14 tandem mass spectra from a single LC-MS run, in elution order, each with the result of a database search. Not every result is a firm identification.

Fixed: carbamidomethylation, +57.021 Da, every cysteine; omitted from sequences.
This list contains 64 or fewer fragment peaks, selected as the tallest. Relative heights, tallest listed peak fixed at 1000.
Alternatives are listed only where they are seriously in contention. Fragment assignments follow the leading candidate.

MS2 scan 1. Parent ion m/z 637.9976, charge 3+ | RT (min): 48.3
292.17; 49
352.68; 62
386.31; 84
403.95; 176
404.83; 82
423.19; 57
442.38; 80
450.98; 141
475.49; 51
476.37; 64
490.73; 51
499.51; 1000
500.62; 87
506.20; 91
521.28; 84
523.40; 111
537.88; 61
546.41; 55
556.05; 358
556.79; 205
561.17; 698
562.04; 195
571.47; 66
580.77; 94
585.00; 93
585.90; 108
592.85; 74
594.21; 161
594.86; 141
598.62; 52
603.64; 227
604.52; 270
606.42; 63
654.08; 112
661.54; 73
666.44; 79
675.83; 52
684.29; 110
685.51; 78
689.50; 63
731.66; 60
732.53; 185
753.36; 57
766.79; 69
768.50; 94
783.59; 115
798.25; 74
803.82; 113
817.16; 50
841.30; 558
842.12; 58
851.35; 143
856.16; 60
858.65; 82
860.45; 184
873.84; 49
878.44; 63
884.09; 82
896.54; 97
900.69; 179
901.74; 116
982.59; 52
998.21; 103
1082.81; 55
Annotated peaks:
m/z 386.31: y4-H2O
m/z 450.98: y9++
m/z 499.51: y10++
m/z 556.05: y11++
m/z 561.17: y16+++
m/z 604.52: y6
m/z 732.53: y7
m/z 803.82: y8
m/z 841.30: y16++
m/z 896.54: b8-H2O
m/z 900.69: y9
m/z 901.74: y9 iso1
Top hit: ETPSKEELPPAKAEGAEK with an M+1 precursor (99%)
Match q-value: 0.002

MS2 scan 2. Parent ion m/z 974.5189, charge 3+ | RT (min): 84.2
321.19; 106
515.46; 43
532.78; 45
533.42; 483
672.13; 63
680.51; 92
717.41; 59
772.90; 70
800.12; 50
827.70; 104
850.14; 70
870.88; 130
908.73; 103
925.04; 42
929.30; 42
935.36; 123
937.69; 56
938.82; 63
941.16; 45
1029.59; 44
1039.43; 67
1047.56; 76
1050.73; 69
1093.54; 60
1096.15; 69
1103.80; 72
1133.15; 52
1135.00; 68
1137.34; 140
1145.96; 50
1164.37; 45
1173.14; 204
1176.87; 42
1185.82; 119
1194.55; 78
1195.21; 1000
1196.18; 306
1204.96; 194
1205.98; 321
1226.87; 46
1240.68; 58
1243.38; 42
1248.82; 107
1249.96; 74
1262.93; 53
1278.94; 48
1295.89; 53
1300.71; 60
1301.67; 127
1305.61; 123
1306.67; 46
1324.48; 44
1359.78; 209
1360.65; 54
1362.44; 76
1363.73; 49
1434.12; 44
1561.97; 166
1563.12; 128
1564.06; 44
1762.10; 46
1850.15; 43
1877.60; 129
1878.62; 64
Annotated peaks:
m/z 321.19: y3
m/z 533.42: y5
m/z 680.51: y13++
m/z 717.41: b13++
m/z 850.14: y16-H2O++
m/z 870.88: y24+++
m/z 937.69: b17++
m/z 1029.59: y10-H2O
m/z 1047.56: y10
m/z 1103.80: b10
m/z 1137.34: b21++
m/z 1176.87: a11
m/z 1185.82: b22-H2O++
m/z 1204.96: b11 or y22++
m/z 1243.38: b23++
m/z 1248.82: y23++
m/z 1300.71: b24++
m/z 1305.61: y24++ or b12
m/z 1359.78: y13
m/z 1360.65: y13 iso1
m/z 1561.97: b14
m/z 1563.12: b14 iso1
Top hit: TPILSPQRPLTTQQPQSGTLKDPDSSK with an M+1 precursor (55%); TPILSPQRPLTTQQ[Deamidated]PQSGTLKDPDSSK (15%); TPILSPQRPLTTQQPQ[Deamidated]SGTLKDPDSSK (5%)

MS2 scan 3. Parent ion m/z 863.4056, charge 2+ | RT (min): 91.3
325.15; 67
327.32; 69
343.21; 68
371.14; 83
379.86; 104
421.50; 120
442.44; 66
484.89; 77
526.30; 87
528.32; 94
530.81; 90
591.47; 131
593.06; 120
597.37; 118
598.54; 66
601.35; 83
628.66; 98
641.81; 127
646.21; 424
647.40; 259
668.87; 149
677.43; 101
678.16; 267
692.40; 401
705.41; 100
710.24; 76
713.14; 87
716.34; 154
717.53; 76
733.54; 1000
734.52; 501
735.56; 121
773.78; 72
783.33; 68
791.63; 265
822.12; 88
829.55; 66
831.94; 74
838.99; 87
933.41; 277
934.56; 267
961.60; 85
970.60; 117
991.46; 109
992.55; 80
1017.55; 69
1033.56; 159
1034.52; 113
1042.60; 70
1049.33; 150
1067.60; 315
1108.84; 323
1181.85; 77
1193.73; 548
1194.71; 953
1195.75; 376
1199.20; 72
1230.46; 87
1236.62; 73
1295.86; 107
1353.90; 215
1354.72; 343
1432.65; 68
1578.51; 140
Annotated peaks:
m/z 343.21: a4
m/z 371.14: b4
m/z 597.37: y11++
m/z 628.66: b6
m/z 646.21: y6
m/z 677.43: y12++
m/z 716.34: y7-NH3
m/z 717.53: y7-NH3 iso1
m/z 733.54: y7
m/z 734.52: y7 iso1
m/z 791.63: b7
m/z 829.55: y8-NH3
m/z 933.41: y9
m/z 991.46: b9
m/z 992.55: b9 iso1
m/z 1193.73: y11
m/z 1353.90: y12
Top hit: AEGICPYSLSPSEASR with an M+2 precursor (70%)

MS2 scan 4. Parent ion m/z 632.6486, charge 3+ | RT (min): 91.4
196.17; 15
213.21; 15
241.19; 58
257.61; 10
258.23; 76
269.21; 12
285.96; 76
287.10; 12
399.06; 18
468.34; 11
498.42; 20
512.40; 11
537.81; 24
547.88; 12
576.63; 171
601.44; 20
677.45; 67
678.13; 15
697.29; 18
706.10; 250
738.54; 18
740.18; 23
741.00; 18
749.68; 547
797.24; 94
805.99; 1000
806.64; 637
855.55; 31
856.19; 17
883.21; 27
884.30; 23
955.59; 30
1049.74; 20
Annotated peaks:
m/z 285.96: b2
m/z 537.81: y15+++
m/z 576.63: y10++
m/z 677.45: y12++
m/z 706.10: y13++
m/z 740.18: y14-H2O++
m/z 749.68: y14++
m/z 797.24: y15-NH3++ or y15-H2O++
m/z 805.99: y15++
m/z 855.55: y16++
m/z 883.21: b9-H2O
Top hit: WVLSGSN[Deamidated]GVTRPEYSSR (90%)
Error: +3.5 ppm

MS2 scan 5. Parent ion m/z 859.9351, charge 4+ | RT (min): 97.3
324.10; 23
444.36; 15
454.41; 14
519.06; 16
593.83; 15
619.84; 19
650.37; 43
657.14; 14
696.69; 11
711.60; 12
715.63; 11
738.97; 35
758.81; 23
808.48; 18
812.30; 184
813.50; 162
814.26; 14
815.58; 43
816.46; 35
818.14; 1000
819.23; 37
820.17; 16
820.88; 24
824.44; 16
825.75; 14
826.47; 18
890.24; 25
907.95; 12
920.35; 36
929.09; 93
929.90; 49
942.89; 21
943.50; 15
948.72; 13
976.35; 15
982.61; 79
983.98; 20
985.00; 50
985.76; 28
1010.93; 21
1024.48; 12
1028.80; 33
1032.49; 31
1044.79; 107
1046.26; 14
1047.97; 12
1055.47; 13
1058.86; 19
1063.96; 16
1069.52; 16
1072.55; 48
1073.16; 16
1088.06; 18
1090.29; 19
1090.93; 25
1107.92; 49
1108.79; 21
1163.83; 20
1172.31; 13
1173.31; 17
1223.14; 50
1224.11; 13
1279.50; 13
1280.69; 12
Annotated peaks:
m/z 650.37: y13++
m/z 812.30: y16++
m/z 815.58: y9
m/z 929.09: y18++
m/z 982.61: y29+++
m/z 1044.79: y30+++
m/z 1072.55: y21++
m/z 1107.92: y22++
m/z 1223.14: y24++
Top hit: APHWTSAQLTEASAQ[Deamidated]PHPPEIKDQGGAGEGLVR (80%); APHWTSAQLTEASAQPHPPEIKDQGGAGEGLVR with an M+1 precursor (10%)

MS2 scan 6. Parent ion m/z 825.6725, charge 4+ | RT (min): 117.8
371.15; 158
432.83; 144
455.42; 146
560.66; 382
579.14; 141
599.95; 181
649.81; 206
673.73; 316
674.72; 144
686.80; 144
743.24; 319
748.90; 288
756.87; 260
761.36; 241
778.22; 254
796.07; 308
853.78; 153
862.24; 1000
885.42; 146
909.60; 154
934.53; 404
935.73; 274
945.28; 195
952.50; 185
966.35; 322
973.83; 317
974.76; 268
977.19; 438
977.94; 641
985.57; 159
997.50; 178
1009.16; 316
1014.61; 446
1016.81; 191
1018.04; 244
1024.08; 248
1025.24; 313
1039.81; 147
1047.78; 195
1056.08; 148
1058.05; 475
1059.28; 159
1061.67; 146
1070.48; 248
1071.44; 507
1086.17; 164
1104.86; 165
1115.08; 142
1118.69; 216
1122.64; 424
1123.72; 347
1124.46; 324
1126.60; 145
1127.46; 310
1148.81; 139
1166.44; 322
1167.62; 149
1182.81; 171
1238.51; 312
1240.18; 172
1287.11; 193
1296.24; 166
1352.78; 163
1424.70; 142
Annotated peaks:
m/z 560.66: y4
m/z 673.73: y5
m/z 674.72: y5 iso1
m/z 761.36: y13++
m/z 778.22: y21+++
m/z 862.24: y15++
m/z 945.28: y26+++
m/z 1039.81: b10-NH3
m/z 1047.78: y8
m/z 1122.64: y20++
m/z 1127.46: b22++
m/z 1166.44: y21++
m/z 1238.51: y23++
Top hit: KIEPELDGSSPVTSHDSSTN[Deamidated]GLINFIKQER (65%); KIEPELDGSSPVTSHDSSTNGLINFIKQER with an M+1 precursor (30%)

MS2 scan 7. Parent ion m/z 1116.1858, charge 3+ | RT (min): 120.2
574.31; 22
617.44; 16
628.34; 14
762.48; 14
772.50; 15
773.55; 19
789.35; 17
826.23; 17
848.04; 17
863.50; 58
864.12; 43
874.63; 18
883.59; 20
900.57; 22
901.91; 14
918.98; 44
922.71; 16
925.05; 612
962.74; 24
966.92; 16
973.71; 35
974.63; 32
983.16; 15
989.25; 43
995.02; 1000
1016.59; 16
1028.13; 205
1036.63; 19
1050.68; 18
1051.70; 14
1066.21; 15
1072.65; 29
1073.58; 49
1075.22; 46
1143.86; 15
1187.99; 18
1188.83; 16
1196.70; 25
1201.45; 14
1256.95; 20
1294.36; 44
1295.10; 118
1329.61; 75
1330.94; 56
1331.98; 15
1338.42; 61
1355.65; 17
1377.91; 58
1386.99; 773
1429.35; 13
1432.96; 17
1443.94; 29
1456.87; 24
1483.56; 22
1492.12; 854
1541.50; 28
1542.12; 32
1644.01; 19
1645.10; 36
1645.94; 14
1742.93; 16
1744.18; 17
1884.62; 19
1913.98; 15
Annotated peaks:
m/z 574.31: b5
m/z 925.05: y26+++
m/z 995.02: y28+++
m/z 1028.13: y29+++
m/z 1073.58: b21++
m/z 1075.22: y20++
m/z 1295.10: y24++
m/z 1329.61: y25-H2O++
m/z 1338.42: y25++
m/z 1386.99: y26++
m/z 1443.94: y27++
m/z 1492.12: y28++
Top hit: YTVPLPSPVQ[Deamidated]DSENLSGESGSFYEGTDDKAR (55%); YTVPLPSPVQDSEN[Deamidated]LSGESGSFYEGTDDKAR (10%); YTVPLPSPVQDSENLSGESGSFYEGTDDKAR with an M+1 precursor (10%)

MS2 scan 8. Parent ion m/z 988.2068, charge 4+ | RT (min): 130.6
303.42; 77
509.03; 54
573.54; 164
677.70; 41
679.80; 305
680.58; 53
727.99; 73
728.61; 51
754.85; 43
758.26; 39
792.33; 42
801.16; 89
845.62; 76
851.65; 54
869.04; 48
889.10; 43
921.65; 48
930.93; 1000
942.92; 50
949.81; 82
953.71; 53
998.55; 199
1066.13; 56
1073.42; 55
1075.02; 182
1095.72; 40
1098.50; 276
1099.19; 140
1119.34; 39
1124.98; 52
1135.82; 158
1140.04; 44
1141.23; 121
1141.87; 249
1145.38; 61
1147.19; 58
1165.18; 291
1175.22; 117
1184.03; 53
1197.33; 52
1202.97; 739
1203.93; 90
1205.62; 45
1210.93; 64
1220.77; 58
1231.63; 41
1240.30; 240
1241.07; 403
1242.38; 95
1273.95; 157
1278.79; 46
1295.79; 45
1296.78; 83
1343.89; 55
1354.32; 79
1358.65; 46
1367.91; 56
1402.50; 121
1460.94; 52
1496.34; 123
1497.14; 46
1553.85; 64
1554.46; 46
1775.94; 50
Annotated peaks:
m/z 573.54: y10++
m/z 679.80: y12++
m/z 801.16: y14++
m/z 921.65: y23+++
m/z 1098.50: y29+++
m/z 1141.23: y30+++
m/z 1175.22: b22++
m/z 1202.97: y33+++
m/z 1231.63: y21++
m/z 1240.30: y34+++
m/z 1296.78: b24++
m/z 1402.50: b26++
m/z 1460.94: y25++
m/z 1496.34: y26++
m/z 1553.85: y27++
Top hit: MVLGGAQADDAGTYHCTATEWIQDPDGSWAQIAEKR with an M+1 precursor (70%); MVLGGAQADDAGTYHCTATEWIQDPDGSWAQ[Deamidated]IAEKR (10%)

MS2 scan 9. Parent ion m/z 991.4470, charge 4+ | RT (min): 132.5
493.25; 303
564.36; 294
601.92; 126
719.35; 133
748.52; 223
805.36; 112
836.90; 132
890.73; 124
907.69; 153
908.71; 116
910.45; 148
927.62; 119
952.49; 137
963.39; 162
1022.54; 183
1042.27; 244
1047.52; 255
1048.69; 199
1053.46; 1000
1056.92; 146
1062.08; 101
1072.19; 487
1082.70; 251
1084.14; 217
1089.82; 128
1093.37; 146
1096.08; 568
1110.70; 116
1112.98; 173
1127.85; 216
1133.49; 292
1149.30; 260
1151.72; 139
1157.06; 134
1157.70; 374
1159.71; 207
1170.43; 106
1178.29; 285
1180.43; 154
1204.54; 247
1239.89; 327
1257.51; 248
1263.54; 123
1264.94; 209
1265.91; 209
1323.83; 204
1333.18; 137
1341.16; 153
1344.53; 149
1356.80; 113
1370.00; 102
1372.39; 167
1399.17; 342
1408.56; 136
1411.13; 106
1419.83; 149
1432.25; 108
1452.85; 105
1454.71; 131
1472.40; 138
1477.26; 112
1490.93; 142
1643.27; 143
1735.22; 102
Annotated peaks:
m/z 493.25: y4
m/z 564.36: y5
m/z 748.52: y7
m/z 805.36: b8
m/z 890.73: y9
m/z 1053.46: y29+++
m/z 1056.92: y20++
m/z 1110.70: b11-NH3
m/z 1178.29: y33+++ or y22-H2O++
m/z 1399.17: b25-H2O++
m/z 1408.56: b25++
m/z 1472.40: b27++
m/z 1643.27: b31++
Top hit: MVTVSAESPPQMDESTCPSHQSWLEGAEAAALACSAR with an M+1 precursor (85%)
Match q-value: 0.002

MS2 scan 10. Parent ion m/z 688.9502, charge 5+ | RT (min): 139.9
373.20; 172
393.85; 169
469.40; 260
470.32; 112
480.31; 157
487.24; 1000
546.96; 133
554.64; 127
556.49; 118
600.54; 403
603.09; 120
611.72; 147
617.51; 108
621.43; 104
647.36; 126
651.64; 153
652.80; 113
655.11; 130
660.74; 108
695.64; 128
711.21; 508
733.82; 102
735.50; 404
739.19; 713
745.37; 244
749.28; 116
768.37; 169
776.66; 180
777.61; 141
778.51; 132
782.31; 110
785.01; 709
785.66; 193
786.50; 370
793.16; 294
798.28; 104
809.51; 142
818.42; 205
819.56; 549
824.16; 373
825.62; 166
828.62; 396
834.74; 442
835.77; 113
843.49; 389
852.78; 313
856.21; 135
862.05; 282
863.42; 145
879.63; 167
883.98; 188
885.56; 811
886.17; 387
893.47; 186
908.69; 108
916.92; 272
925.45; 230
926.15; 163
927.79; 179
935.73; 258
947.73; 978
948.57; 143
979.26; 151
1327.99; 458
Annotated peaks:
m/z 373.20: y3
m/z 393.85: y6++
m/z 469.40: y4-H2O
m/z 470.32: y4-H2O iso1
m/z 487.24: y4
m/z 554.64: y9++
m/z 556.49: b5
m/z 600.54: y5
m/z 735.50: b13++
m/z 768.37: y6-H2O
m/z 785.01: b14++
m/z 786.50: y6
m/z 819.56: b15-H2O++
m/z 824.16: b22+++
m/z 828.62: b15++
m/z 843.49: y14++
m/z 862.05: b23+++
m/z 885.56: b24+++
m/z 935.73: b17++
m/z 947.73: b25+++
m/z 979.26: b18++
m/z 1327.99: b24++
Top hit: AAEFHKLNCEVLGVSVDSQFTHLAWINTPR with an M+1 precursor (60%); AAEFHKLNCEVLGVSVDSQ[Deamidated]FTHLAWINTPR (15%); AAEFHKLN[Deamidated]CEVLGVSVDSQFTHLAWINTPR (5%)

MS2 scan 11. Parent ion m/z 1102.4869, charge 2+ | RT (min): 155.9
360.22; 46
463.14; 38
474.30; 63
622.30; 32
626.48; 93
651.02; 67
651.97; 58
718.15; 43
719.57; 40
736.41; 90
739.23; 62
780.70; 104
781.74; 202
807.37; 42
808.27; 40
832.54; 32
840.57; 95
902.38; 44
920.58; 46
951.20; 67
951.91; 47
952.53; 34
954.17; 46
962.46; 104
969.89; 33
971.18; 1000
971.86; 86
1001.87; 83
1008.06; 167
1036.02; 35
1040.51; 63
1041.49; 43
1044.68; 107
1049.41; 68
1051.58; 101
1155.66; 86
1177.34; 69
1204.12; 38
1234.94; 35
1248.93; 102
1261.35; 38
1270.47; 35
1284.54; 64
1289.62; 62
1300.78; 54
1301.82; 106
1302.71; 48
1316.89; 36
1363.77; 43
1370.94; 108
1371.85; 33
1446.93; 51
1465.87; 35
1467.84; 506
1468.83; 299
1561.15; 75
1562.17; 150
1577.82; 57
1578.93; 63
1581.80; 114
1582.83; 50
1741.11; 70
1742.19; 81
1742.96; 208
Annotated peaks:
m/z 360.22: b3
m/z 622.30: b5
m/z 626.48: y5
m/z 736.41: b6
m/z 840.57: y7
m/z 902.38: b8-H2O
m/z 920.58: b8
m/z 952.53: y8-NH3
m/z 971.18: y17++
m/z 1040.51: y9
m/z 1041.49: y9 iso1
m/z 1044.68: y18++
m/z 1155.66: y10
m/z 1363.77: b12
m/z 1370.94: y12
m/z 1371.85: y12 iso1
m/z 1467.84: y13
m/z 1468.83: y13 iso1
m/z 1577.82: b14
m/z 1578.93: b14 iso1
m/z 1581.80: y14
m/z 1582.83: y14 iso1
Top hit: DFPDFNPSQDAETLYNAMK with an M+1 precursor (60%); DFPDFNPSQ[Deamidated]DAETLYNAMK (30%)

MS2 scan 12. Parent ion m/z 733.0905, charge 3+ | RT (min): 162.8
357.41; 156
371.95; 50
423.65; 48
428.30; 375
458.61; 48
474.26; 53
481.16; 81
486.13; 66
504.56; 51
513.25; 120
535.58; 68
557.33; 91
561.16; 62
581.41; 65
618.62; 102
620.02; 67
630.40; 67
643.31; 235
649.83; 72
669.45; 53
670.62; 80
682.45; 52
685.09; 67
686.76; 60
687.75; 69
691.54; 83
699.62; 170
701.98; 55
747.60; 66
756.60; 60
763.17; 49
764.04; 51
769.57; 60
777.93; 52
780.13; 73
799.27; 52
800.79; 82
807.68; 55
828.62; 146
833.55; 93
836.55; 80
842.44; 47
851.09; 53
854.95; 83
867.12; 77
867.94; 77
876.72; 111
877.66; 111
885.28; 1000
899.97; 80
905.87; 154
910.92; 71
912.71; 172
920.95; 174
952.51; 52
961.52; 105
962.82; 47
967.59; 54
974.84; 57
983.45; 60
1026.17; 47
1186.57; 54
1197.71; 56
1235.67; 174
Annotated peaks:
m/z 357.41: y3
m/z 428.30: y4
m/z 513.25: y9++
m/z 557.33: y5
m/z 618.62: y11++
m/z 643.31: b11++
m/z 670.62: y6
m/z 833.55: b7
m/z 876.72: b15-H2O++
m/z 885.28: b15++
m/z 912.71: y8
m/z 920.95: b16++
m/z 1026.17: b18++
m/z 1235.67: y11
Top hit: SREIFLSQ[Deamidated]PILLELEAPLK (40%); SREIFLSQPILLELEAPLK with an M+1 precursor (40%); SR[Deamidated]EIFLSQPILLELEAPLK (5%)

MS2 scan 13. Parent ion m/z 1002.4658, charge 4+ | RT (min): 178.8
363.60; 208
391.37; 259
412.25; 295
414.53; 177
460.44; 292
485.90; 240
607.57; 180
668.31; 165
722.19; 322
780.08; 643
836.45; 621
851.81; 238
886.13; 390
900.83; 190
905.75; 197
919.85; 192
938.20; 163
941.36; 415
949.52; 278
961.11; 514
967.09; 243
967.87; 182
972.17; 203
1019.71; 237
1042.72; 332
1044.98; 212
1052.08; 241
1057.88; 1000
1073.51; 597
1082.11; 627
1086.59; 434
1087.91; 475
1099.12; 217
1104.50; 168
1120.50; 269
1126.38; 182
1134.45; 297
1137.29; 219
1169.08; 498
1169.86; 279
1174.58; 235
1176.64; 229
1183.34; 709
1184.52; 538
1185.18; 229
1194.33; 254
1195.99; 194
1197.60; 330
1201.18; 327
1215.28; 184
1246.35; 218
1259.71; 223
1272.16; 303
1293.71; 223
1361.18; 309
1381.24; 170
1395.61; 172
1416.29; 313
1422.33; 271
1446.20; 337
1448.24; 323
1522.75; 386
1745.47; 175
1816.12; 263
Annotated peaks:
m/z 722.19: y6
m/z 836.45: y7
m/z 949.52: y8
m/z 1019.71: b19++
m/z 1042.72: y19++
m/z 1099.12: y20++
m/z 1104.50: b21++
m/z 1134.45: y21++
Top hit: DCAGVILYSAECATQVALDGIQCLGGNGYINDFPMGR with an M+1 precursor (45%); DCAGVILYSAECATQVALDGIQCLGGN[Deamidated]GYINDFPMGR (35%); DCAGVILYSAECATQVALDGIQ[Deamidated]CLGGNGYINDFPMGR (5%)

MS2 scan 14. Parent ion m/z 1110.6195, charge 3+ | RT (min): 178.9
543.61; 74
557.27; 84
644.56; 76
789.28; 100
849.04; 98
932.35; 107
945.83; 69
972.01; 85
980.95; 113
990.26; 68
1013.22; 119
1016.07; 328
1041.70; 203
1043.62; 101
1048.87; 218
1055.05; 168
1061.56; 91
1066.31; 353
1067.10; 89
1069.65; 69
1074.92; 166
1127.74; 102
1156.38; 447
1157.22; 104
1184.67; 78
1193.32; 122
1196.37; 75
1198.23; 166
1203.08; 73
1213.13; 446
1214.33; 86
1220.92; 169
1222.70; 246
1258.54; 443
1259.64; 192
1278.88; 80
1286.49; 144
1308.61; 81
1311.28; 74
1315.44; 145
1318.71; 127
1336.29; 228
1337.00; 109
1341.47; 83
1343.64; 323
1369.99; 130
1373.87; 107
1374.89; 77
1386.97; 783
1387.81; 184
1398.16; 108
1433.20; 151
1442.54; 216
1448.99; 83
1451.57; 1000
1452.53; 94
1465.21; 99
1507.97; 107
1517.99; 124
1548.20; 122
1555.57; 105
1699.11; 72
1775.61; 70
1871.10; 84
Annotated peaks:
m/z 557.27: b5
m/z 644.56: b6
m/z 849.04: b17-H2O++
m/z 945.83: y8
m/z 972.01: b19++
m/z 1013.22: y18++
m/z 1041.70: y19++
m/z 1074.92: y9
m/z 1156.38: y22++
m/z 1213.13: y23++
m/z 1286.49: y24++
m/z 1343.64: y25++
m/z 1369.99: y12-NH3
m/z 1386.97: y12
m/z 1387.81: y12 iso1
m/z 1442.54: y27-H2O++
m/z 1451.57: y27++
m/z 1507.97: y28++
Top hit: SLNIESNFITGAGILALVEALKENDTLIEIK with an M+1 precursor (85%)
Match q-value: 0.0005

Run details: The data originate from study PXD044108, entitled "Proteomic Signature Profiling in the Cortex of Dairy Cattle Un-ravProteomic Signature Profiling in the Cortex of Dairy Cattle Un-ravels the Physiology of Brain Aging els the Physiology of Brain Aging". Sample origin: Bos taurus. Sample conditions: material: brain cortex; health: healthy; treatment: adult (7-12 years). The digestion used trypsin. Acquired on LTQ Orbitrap with CID. Fragment masses are of low resolution, good to about 0.5 m/z.